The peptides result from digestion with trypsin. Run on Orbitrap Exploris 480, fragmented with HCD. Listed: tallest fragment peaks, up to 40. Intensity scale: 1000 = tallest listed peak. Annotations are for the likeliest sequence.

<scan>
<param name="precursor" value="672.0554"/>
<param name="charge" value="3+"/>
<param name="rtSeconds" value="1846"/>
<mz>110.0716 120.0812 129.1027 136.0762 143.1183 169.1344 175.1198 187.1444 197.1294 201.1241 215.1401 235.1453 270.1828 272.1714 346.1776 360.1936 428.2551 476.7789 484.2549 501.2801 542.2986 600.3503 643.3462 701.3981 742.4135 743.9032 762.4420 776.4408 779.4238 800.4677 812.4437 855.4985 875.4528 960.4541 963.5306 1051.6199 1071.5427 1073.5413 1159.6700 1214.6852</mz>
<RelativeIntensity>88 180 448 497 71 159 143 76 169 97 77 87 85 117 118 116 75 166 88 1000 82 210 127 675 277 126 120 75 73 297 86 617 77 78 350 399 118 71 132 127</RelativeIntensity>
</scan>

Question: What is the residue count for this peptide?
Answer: 20 residues long.

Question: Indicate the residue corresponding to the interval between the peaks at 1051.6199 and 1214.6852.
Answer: Spacing 163.0653 -> tyrosine (Y), residue mass 163.0633.

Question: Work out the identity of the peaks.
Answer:
501.2801  y5
701.3981  y7
855.4985  b9
136.0762  immonium Y
1051.6199  b11
963.5306  y9
800.4677  y8
742.4135  b8
600.3503  y6
120.0812  b3-H2O^2+
197.1294  int. PV
476.7789  b10^2+
169.1344  int. PV-CO
175.1198  y1
643.3462  b7
1214.6852  b12
360.1936  int. PVY
201.1241  int. TV
484.2549  y5-NH3
428.2551  b9^2+

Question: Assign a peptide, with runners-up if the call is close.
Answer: KAGATVDVLPVYVTVPSAAR, near certain

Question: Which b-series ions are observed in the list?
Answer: b7, b8, b9, b10, b11 and b12.

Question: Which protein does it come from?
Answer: uroporphyrinogen-III C-methyltransferase (DVU_0734, Q72E45, Nitratidesulfovibrio vulgaris), residues 399 to 418.